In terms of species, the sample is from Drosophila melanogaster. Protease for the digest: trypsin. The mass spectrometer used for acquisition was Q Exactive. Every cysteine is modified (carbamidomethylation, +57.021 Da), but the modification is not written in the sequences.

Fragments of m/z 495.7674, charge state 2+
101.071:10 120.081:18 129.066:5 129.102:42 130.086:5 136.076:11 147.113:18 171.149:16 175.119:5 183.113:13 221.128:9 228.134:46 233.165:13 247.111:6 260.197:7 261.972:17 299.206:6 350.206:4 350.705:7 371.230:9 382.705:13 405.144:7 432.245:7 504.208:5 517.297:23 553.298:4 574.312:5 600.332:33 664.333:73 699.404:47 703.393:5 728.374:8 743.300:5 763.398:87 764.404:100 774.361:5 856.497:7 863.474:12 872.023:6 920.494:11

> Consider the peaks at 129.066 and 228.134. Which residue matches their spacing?
The spacing comes out at 99.068. That corresponds to valine (V), residue mass 99.068.

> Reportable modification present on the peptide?
Affirmative: oxidation on M5.

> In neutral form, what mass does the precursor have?
989.520 Da = 2 × (m/z − 1.00728).

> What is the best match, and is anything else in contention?
  AGVVM[Oxidation]EQLK (confident)

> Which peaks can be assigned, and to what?
a2 101.071, b2 129.066, y1-H2O 129.102, y1-NH3 130.086, y1 147.113, b3 228.134, y2 260.197, y3-NH3 371.230, M[Oxidation]EQ internal 405.144, VM[Oxidation]EQ internal 504.208, y4 517.297, y5-CH4SO 600.332, y5 664.333, y6-CH4SO 699.404, y6 763.398

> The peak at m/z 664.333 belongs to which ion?
Peak m/z 664.333 -> y5: the last 5 residues (MEQLK), charge 1+.

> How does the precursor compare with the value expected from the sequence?
The error is -1.3 ppm, given a calculated m/z of 495.7681.

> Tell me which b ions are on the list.
b2 and b3.

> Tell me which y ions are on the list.
y1, y2, y4, y5 and y6.